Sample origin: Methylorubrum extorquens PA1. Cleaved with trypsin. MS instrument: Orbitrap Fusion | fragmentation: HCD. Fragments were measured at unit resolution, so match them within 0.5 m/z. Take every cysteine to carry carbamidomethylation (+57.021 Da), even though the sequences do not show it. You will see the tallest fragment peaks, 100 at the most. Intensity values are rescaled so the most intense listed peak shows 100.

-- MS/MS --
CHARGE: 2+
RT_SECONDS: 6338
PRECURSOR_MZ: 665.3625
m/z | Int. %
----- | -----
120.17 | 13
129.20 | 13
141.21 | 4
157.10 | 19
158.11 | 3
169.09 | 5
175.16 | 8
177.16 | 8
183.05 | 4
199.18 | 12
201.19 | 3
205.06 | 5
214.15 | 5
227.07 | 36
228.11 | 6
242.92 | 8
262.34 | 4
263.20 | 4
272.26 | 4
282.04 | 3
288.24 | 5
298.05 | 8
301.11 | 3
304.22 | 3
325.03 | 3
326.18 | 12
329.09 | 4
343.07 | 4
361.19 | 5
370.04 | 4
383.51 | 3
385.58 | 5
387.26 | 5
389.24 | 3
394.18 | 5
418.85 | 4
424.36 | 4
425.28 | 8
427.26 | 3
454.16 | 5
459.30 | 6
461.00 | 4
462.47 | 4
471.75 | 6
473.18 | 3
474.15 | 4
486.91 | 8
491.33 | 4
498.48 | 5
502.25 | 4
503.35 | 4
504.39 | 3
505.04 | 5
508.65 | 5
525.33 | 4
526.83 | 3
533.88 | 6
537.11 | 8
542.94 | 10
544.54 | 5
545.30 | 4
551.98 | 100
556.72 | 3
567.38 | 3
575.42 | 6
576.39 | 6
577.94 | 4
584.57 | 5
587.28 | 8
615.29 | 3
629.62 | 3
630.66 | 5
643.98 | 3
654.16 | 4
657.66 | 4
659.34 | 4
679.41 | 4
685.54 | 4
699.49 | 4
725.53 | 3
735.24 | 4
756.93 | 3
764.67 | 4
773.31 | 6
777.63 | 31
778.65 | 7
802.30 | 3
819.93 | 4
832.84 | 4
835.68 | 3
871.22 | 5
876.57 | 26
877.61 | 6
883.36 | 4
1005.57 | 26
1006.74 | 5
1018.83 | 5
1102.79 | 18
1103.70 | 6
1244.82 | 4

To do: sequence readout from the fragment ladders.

Since the precursor at m/z 665.3625 has charge 2+, its neutral mass is 1328.710 Da.

y series, C-terminal residue first, counted from water plus a proton (19.018):
y1 175.16: +156.14 = R
y2 288.24: +113.08 = L/I
y3 387.26: +99.02 = V
y4 502.25: +114.99 = D
y6 777.63: +275.38 = maybe C(+57.02) + D, or F + K/Q, or K/Q + M(+15.99); order not shown
y7 876.57: +98.94 = V
y8 1005.57: +129.00 = E
y9 1102.79: +97.22 = P
The whole peptide (MH+) lies 226.93 above the last y ion, matching maybe A + R, or K/Q + V, or L/I + N; order not shown

Together the steps give [226.93 Da]PEV[275.38 Da]DVLR, with each open stretch written as its mass. I and L are not distinguished.

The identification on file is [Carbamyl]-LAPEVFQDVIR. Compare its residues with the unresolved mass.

- [Carbamyl]-LA: calculated 227.127, observed 226.93
- FQ: calculated 275.127, observed 275.38
Peptide mass: 1328.709 Da (calculated).

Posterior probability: 0.85
Peak identities: imm F at 120.17; a1 at 129.20; b1 at 157.10; y1 at 175.16; y2 at 288.24; y3 at 387.26; y4 at 502.25; a5 at 525.33; y9-H2O++ at 542.94; y9++ at 551.98; y10++ at 587.28; y6 at 777.63; y6 isotope at 778.65; y7 at 876.57; y7 isotope at 877.61; y8 at 1005.57; y8 isotope at 1006.74; y9 at 1102.79; y9 isotope at 1103.70